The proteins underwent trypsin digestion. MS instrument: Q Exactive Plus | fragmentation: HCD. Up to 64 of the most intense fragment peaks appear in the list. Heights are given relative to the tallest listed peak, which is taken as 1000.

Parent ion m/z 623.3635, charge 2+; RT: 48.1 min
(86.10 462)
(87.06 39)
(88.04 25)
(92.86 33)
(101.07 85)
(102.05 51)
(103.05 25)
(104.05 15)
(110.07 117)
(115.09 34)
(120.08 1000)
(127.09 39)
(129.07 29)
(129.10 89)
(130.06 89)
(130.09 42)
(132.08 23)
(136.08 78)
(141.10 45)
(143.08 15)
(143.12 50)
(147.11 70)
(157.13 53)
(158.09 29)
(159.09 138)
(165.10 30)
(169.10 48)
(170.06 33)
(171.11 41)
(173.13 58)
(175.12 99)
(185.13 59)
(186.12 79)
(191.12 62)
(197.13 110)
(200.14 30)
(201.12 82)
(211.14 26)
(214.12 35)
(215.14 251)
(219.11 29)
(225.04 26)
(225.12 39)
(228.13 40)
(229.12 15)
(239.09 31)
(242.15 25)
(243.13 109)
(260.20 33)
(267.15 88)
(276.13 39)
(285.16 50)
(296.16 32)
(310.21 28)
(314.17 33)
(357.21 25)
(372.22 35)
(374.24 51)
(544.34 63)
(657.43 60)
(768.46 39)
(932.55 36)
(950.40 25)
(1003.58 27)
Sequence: ELAFQLGLNLK
Confidence: 50%
Other candidates: ELAFQLGLNIK, 50%
I/L variants: identical fragment masses.
Observed mass: 1244.712 Da
Fragment assignments under the best match:
| m/z | ion |
|---|---|
| 147.11 | y1 |
| 260.20 | y2 |
| 374.24 | y3 |
| 544.34 | y5 |
| 657.43 | y6 |
| 932.55 | y8 |
| 1003.58 | y9 |
| 243.13 | b2 |
| 314.17 | b3 |
| 129.10 | y1-18 |
| 130.09 | y1-17 |
| 357.21 | y3-17 |
| 768.46 | y7-17 |
| 225.12 | b2-18 |
| 296.16 | b3-18 |
| 102.05 | a1 |
| 215.14 | a2 |
| 143.12 | internal LG-28 |
| 157.13 | internal LA-28 |
| 171.11 | internal LG |
| 185.13 | internal LA |
| 191.12 | internal AF-28 |
| 200.14 | internal LN-28 |
| 219.11 | internal AF |
| 228.13 | internal LN |
| 242.15 | internal QL |
| 276.13 | internal FQ |
| 285.16 | internal GLN |
| 86.10 | imm L/I |
| 87.06 | imm N |
| 101.07 | imm Q |
| 120.08 | imm F |